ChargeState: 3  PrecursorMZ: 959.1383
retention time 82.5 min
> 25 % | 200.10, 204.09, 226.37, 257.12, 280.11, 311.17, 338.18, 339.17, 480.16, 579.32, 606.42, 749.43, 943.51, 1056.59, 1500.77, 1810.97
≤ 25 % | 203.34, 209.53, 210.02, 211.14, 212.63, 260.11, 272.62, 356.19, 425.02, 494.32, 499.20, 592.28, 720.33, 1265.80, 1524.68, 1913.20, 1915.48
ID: QAGVC[Carbamidomethyl]FGDSGSPLVC[Carbamidomethyl]NGLIH[Carbamidomethyl]GIASFVR (possible, 40%) / anything else (possible, 60%)
Observed mass: 2874.393 Da
Fragment assignments: b2+ at 200.10, internal PL at 211.14, b3+ at 257.12, internal VC[Carbamidomethyl] at 260.11, b4-H2O+ at 338.18, b4-NH3+ at 339.17, b4+ at 356.19, internal C[Carbamidomethyl]FGD at 480.16, b5-NH3+ at 499.20, y5+ at 579.32, y7+ at 749.43, y8+ at 943.51, y9+ at 1056.59, y13+ at 1500.77

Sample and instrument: The sample derives from Homo sapiens. Enzymatic digestion was performed using trypsin. Tandem mass spectra were obtained by HCD.